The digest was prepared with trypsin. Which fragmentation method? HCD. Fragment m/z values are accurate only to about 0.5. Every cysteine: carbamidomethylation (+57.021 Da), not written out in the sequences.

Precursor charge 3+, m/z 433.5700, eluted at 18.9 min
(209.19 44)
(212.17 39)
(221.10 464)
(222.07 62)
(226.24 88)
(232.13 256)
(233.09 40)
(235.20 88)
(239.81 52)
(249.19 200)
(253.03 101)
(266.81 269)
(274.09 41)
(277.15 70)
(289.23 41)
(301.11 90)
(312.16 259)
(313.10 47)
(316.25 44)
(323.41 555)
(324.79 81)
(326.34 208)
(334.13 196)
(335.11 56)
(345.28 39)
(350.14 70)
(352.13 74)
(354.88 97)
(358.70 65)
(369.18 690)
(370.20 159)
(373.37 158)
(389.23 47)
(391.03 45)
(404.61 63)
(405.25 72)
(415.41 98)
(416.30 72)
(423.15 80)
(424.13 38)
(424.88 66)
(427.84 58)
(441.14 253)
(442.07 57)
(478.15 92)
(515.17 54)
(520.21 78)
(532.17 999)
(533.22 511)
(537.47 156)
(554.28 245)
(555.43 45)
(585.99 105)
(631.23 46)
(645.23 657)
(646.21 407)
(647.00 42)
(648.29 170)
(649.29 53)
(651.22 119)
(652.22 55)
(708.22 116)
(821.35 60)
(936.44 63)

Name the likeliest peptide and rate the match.
KPHDLGPLEHR [99%]

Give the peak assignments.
{"y_3++": 221.10, "y_2+": 312.16, "y_3+": 441.14, "y_4+": 554.28, "y_5++": 326.34, "b_7+++": 249.19, "b_6+": 648.29, "b_7++": 373.37, "y_9++": 537.47, "y_5+": 651.22, "y_6+": 708.22, "y_10++": 585.99, "y_6++": 354.88, "b_4+": 478.15, "b_2+": 226.24, "b_6++": 324.79, "y_3-H2O+": 423.15, "y_8+": 936.44, "y_7+": 821.35, "y_3+ 13C": 442.07, "y_5+ 13C": 652.22, "b_6+ 13C": 649.29, "b_6-NH3+": 631.23, "y_4+ 13C": 555.43}

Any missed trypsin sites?
There are none.